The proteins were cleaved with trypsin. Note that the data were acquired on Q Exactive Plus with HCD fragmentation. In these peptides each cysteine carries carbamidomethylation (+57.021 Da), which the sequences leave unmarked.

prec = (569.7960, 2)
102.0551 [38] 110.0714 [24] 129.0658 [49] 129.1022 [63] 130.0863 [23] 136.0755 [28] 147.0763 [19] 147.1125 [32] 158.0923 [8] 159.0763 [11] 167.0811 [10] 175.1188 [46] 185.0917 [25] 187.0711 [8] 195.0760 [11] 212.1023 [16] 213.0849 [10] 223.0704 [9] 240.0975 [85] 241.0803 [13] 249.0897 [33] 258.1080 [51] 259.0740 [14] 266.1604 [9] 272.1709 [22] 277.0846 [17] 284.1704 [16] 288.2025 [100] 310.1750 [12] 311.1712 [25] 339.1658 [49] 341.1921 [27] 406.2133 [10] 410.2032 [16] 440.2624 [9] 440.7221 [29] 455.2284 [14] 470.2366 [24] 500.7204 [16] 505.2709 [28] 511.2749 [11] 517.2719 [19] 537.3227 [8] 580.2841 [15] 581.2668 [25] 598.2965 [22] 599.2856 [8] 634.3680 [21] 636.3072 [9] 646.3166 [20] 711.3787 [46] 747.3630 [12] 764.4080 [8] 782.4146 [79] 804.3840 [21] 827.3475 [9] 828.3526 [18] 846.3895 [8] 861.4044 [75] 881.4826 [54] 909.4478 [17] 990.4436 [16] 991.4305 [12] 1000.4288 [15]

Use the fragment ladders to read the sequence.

The uncharged mass of the precursor at m/z 569.7960 (2+) is 1137.577 Da.

Start at 19.018 (water plus a proton) and follow the y series from the C-terminus:
y1 147.1125: +128.0947 = K
y2 284.1704: +137.0579 = H
y3 341.1921: +57.0217 = G
y4 470.2366: +129.0445 = E
y5 598.2965: +128.0599 = Q
y6 711.3787: +113.0822 = L/I
y7 782.4146: +71.0359 = A
y8 881.4826: +99.0680 = V
Last y ion to MH+: 257.10 = a gap consistent with A + W, or C(+57.02) + P, or E + Q

Combined: [257.10]VALQEGHK. These steps give only the mass of each gap. L is written for L/I.

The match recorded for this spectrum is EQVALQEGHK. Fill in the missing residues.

EQ weighs 257.101, for the gap of 257.10.
Total: 1137.578 Da calculated, 1137.577 Da from the precursor.

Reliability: 99%
Identified fragments:
y(1)+ 147.1125
y(2)+ 284.1704
y(3)+ 341.1921
y(4)+ 470.2366
y(5)+ 598.2965
y(6)+ 711.3787
y(7)+ 782.4146
y(8)+ 881.4826
y(9)++ 505.2709
b(2)+ 258.1080
y(1)-H2O+ 129.1022
y(1)-NH3+ 130.0863
y(2)-H2O+ 266.1604
y(5)-H2O+ 580.2841
y(5)-NH3+ 581.2668
y(7)-H2O+ 764.4080
b(2)-H2O+ 240.0975
b(2)-NH3+ 241.0803
b(3)-H2O+ 339.1658
b(4)-H2O+ 410.2032
a(1)+ 102.0551
int EG-CO 159.0763
int EG 187.0711
immonium H 110.0714